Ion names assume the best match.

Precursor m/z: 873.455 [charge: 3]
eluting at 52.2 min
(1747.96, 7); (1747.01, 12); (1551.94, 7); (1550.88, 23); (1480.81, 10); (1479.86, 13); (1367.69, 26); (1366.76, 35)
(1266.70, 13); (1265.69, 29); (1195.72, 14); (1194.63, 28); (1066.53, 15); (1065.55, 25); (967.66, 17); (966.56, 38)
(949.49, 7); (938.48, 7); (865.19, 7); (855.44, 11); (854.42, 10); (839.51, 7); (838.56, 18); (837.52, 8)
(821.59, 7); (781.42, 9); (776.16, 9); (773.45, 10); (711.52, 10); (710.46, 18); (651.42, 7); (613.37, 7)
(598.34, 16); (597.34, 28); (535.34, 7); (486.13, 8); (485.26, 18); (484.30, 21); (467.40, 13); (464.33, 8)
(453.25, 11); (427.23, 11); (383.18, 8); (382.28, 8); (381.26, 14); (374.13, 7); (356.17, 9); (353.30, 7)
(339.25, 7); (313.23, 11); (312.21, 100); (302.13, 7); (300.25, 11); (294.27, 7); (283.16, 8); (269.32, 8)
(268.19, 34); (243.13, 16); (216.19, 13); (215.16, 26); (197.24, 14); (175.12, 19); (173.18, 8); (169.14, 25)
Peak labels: 175.12 = y1, 215.16 = a2, 243.13 = b2, 283.16 = b3-NH3, 294.27 = y2-H2O, 300.25 = b3, 312.21 = y2, 427.23 = y3, 484.30 = y4, 597.34 = y5, 710.46 = y6, 711.52 = y6 iso1, 776.16 = y14^2+, 821.59 = y7-NH3, 838.56 = y7, 839.51 = y7 iso1, 854.42 = b9-H2O, 855.44 = b9-NH3, 865.19 = y16-H2O^2+, 938.48 = y17^2+, 949.49 = y8-NH3, 966.56 = y8, 967.66 = y8 iso1, 1065.55 = y9, 1066.53 = y9 iso1, 1194.63 = y10, 1195.72 = y10 iso1, 1265.69 = y11, 1266.70 = y11 iso1, 1366.76 = y12, 1367.69 = y12 iso1, 1479.86 = y13, 1480.81 = y13 iso1, 1550.88 = y14, 1551.94 = y14 iso1, 1747.01 = y16, 1747.96 = y16 iso1
Putative IDs:
- IEGTNTAGQPVALTAEVQQLLGDHR	99%
PTMs: none | Elemental formula: C111H184N34O39 | Intensity explained: 69% | Bond coverage: 18 of 24 | Residues whose order the peaks leave open: I1-E2, T4-G8, P10-V11

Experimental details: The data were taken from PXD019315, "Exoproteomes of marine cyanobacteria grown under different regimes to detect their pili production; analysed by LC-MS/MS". The sample comes from Synechococcus sp. Sample conditions: strain: WH7803; genotype: wild type; medium: ASW medium. The sample was digested using trypsin. The fragmentation method was HCD, and the measurements were made on Orbitrap Fusion. Fragments were measured at unit resolution, so match them within 0.5 m/z.